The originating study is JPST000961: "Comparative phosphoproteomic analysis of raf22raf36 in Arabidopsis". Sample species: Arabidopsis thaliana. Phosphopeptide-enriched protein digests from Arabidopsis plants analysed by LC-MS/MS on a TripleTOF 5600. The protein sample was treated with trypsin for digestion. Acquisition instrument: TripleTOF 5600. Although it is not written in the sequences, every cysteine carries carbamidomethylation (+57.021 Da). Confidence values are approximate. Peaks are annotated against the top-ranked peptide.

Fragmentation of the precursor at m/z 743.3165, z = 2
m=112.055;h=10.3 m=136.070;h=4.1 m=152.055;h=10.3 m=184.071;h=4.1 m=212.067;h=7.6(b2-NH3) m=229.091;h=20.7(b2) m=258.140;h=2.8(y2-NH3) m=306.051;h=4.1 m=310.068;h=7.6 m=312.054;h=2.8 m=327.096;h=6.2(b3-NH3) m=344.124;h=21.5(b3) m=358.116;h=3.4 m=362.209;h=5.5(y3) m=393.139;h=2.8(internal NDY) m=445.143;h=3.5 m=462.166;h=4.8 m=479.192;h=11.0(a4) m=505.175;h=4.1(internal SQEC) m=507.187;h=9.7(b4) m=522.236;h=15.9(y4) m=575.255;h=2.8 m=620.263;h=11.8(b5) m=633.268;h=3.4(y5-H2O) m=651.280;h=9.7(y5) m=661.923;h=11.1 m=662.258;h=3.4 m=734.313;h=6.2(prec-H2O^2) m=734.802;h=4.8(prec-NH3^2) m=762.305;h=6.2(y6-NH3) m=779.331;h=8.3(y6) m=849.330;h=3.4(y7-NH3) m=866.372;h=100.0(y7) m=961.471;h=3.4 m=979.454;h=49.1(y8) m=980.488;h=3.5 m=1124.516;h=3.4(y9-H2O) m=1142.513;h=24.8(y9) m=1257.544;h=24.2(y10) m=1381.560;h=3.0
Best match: NNDYLSQECSQK - high
Modified residues: only the fixed ones | Formula: C59H92N18O25S | Cleavages seen: 8 of 11 | Order not shown by the fragments: S10-K12